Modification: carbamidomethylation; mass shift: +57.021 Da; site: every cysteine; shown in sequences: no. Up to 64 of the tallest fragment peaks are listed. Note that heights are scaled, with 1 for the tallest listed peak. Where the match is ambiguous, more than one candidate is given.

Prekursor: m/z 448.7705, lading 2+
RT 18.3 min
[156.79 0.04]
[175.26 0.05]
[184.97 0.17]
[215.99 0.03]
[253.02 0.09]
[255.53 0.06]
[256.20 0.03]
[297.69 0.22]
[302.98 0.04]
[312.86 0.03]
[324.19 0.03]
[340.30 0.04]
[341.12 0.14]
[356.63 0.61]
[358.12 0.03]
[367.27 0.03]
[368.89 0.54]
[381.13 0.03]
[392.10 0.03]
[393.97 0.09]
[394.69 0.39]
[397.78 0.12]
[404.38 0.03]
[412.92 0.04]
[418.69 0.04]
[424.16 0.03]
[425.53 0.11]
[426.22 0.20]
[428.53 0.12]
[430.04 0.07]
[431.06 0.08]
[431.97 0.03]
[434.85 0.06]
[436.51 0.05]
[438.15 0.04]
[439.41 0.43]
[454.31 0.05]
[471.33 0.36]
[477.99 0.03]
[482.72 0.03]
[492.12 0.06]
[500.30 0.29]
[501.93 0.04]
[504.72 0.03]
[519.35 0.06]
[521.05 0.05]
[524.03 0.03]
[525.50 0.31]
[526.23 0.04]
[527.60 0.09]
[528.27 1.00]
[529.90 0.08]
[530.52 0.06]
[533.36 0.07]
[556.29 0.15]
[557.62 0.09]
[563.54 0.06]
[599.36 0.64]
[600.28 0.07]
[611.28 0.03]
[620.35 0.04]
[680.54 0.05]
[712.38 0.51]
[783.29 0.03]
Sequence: LALAGPAQR
Conf.: near certain, 99%
Other contenders: none
Formula: C39H69N13O11
Calculated mass: 895.5240 Da
Intensity explained: 48%
Source protein: NADPH-dependent 2,4-dienoyl-CoA reductase/sulfur reductase-like enzyme (C8U37_10848, A0A2T5IKY5)
Protein positions: 297-305
Measured neutral mass: 895.526 Da
Interpreted peaks:
mz,ion
175.26,y1+
471.33,y4+
528.27,y5+
599.36,y6+
712.38,y7+
356.63,y7++
184.97,b2+
426.22,b5+
454.31,y4-NH3+
439.41,prec-H2O++
600.28,y6+ isotope

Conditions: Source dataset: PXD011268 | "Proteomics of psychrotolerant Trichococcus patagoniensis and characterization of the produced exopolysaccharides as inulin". Sample source (organism): Trichococcus patagoniensis. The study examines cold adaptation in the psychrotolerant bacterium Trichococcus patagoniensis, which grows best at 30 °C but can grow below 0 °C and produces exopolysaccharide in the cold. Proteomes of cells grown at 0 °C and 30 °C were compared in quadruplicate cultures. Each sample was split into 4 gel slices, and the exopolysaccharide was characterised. Sample details: strain: DSM 18806T; material: cells; treatment: growth at 0 °C; extract: French press lysate, in-gel tryptic digest; fraction: gel slice c. Proteolytic enzyme: trypsin. Fragment spectra were generated by CID and measured on LTQ Orbitrap. Fragments were measured at unit resolution, so match them within 0.5 m/z.